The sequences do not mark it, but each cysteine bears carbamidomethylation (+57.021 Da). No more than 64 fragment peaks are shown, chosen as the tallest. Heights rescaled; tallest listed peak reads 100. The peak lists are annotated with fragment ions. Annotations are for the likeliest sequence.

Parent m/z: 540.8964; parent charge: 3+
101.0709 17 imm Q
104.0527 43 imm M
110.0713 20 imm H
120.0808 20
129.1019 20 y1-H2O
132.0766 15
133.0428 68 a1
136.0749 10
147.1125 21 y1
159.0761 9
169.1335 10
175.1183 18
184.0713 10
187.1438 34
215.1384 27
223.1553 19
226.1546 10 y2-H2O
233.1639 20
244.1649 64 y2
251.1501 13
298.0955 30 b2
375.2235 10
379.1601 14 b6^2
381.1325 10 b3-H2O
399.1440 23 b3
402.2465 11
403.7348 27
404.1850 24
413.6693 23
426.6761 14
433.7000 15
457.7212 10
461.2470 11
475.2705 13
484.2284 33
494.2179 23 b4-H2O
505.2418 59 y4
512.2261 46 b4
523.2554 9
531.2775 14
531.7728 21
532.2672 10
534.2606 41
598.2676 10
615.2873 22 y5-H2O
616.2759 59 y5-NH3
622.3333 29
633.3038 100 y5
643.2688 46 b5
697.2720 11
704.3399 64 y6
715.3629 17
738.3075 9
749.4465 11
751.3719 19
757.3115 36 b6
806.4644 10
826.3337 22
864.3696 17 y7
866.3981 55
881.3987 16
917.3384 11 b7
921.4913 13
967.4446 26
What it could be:
1. CHTIMNCAQTCPK	almost certain
Formula: C63H105N21O21S4
Theoretical neutral mass: 1619.6677 Da
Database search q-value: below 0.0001
Residues the ladder does not order: C1-H2, T10-C11
Probable co-eluting peptide: LTDEFGRDK [z=2] - b2 215.14, y5 622.33, y6 751.37, y7 866.40, y8 967.44

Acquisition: Digestion: trypsin. Spectra were recorded on Orbitrap Exploris 480 using HCD fragmentation.